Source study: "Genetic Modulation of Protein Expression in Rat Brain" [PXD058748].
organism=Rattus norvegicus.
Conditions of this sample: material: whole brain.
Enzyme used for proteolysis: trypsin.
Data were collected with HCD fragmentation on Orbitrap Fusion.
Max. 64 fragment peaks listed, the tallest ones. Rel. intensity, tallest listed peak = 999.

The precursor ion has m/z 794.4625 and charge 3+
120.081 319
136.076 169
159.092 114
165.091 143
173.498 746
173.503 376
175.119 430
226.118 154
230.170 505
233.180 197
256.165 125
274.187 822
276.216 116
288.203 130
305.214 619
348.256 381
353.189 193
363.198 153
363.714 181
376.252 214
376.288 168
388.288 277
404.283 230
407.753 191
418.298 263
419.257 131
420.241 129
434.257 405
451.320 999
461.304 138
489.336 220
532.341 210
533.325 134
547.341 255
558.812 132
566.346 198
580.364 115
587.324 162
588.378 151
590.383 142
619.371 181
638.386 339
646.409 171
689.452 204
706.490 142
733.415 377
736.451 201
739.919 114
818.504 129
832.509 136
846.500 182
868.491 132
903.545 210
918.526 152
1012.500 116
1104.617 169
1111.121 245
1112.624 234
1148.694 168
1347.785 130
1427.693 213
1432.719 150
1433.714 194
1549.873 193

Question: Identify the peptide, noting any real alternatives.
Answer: (+304.21)-EIVSVAMAQALEEVRK(+304.21) - 99%

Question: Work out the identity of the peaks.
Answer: {"451.320": "y1", "305.214": "cleaved tag", "434.257": "b1", "547.341": "b2", "903.545": "b6", "1549.873": "y11", "646.409": "b3", "1148.694": "y7", "706.490": "y3", "832.509": "b5", "868.491": "y13^2", "1347.785": "y9", "818.504": "y4-NH3", "739.919": "y10^2"}

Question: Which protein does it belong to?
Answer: Golgin subfamily A member 1 (Golga1, A6JEW1), residues 476 to 491.

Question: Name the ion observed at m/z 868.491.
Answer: m/z 868.491 corresponds to y13^2, i.e. the last 13 residues (SVAMAQALEEVRK), charge 2+.

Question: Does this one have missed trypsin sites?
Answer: 1: after R15.